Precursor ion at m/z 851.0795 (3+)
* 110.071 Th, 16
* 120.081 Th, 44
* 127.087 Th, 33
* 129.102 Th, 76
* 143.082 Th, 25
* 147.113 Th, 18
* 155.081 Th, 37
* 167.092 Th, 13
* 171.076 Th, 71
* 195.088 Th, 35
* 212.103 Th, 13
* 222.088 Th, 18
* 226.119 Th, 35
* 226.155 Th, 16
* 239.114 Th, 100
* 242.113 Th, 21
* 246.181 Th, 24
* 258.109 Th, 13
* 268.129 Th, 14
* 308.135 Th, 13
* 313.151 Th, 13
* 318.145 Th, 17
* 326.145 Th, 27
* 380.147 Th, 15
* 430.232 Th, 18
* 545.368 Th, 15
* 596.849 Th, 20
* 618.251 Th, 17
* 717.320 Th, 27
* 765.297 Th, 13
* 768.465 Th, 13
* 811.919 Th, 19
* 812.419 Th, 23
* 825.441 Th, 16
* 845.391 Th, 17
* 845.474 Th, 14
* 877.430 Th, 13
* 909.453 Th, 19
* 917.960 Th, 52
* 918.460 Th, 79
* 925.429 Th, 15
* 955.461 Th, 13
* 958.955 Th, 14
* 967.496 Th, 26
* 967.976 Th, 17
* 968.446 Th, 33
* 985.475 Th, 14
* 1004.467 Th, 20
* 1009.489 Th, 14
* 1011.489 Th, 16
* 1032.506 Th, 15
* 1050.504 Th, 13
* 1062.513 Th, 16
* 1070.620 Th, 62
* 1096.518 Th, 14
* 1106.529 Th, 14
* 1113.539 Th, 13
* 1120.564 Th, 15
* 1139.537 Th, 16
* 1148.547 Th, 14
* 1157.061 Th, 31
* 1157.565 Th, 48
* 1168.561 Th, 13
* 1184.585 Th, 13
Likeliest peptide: THSYEVPDHDNWPKGAGDLSVVK, 90%
Elemental formula: C113H167N31O37
Theoretical neutral mass: 2550.2139 Da
Precursor mass error: +1.1 ppm
Explained intensity: 49%
Bonds covered: 10 of 22
Protein's organism: Homo sapiens
Observed mass: 2550.217 Da
Residues the ladder does not order: T1-H2, Y4-E5, P7-D8, H9-W12, P13-K14, G15-D18, L19-V21
Assignments:
110.071: imm H
129.102: y1-H2O
147.113: y1
239.114: b2
246.181: y2
308.135: b3-H2O
326.145: b3
380.147: int. SYE
545.368: y5
618.251: b5
717.320: b6
765.297: int. PDHDNW
811.919: y15^2
812.419: y15^2 13C
845.474: y9
909.453: y17-NH3^2
917.960: y17^2
918.460: y17^2 13C
967.496: y18^2
1070.620: y11
1113.539: y20^2
1148.547: y21-NH3^2
1157.061: y21^2
1157.565: y21^2 13C

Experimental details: Species: Homo sapiens. Recorded for this sample: extract: HLA-I bound peptides (immunoprecipitation). Protease treatment was omitted before the peptides were measured. The peptide ions were fragmented by HCD; the mass spectrometer was Orbitrap Fusion Lumos.